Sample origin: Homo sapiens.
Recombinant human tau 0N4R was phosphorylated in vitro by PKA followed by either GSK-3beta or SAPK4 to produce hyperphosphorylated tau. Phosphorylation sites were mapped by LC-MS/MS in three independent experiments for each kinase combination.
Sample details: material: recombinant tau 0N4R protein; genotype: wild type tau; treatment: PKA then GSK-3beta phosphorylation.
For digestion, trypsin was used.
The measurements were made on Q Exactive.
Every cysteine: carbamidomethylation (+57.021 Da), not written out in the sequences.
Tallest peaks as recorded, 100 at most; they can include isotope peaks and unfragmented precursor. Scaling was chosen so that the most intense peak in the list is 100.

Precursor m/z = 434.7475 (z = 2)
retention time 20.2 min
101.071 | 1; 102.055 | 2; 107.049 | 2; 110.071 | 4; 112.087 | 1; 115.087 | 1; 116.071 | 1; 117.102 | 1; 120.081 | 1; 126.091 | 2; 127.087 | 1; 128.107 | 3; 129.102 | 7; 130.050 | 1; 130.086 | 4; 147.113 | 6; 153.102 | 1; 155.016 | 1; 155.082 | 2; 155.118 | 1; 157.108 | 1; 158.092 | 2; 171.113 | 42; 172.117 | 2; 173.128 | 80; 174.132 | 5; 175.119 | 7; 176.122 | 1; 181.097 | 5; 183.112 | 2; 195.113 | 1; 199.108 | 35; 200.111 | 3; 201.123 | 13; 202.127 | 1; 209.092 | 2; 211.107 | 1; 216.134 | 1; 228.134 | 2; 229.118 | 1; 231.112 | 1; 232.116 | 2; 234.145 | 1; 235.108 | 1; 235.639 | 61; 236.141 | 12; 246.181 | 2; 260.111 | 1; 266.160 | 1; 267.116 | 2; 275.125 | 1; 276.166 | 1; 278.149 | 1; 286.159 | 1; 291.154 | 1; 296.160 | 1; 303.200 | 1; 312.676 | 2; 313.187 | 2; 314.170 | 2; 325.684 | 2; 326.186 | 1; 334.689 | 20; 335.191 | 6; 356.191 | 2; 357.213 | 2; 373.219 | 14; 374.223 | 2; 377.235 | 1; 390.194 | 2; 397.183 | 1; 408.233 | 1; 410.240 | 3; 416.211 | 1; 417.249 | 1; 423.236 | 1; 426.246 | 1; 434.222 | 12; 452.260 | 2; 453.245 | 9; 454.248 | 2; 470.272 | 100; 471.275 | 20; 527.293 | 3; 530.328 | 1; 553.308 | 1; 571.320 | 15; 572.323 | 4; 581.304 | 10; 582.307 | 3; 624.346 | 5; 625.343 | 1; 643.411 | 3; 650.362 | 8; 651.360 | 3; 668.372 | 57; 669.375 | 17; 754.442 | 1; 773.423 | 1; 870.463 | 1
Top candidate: SLPTPPTR (confidence 99%)
Mods: none
Chemical formula: C38H65N11O12
Error: -1.1 ppm
Matched intensity: 82%
Bonds covered: 6 of 7
Measured neutral mass: 867.480 Da
Peak assignments: 112.087 -> imm R-NH3; 157.108 -> y1-H2O; 158.092 -> y1-NH3; 171.113 -> internal PT-CO; 172.117 -> internal PT-CO+i; 173.128 -> a2; 174.132 -> a2+i; 175.119 -> y1; 176.122 -> y1+i; 181.097 -> internal PT-H2O; 183.112 -> b2-H2O; 195.113 -> internal PP; 199.108 -> internal PT; 200.111 -> internal PT+i; 201.123 -> b2; 202.127 -> b2+i; 235.639 -> y4²⁺; 236.141 -> y4²⁺+i; 276.166 -> y2; 278.149 -> internal PTP-H2O; 296.160 -> internal PTP; 325.684 -> y6-H2O²⁺; 326.186 -> y6-H2O²⁺+i; 334.689 -> y6²⁺; 335.191 -> y6²⁺+i; 356.191 -> y3-NH3; 373.219 -> y3; 374.223 -> y3+i; 452.260 -> y4-H2O; 453.245 -> y4-NH3; 454.248 -> y4-NH3+i; 470.272 -> y4; 471.275 -> y4+i; 553.308 -> y5-H2O; 571.320 -> y5; 572.323 -> y5+i; 650.362 -> y6-H2O; 651.360 -> y6-H2O+i; 668.372 -> y6; 669.375 -> y6+i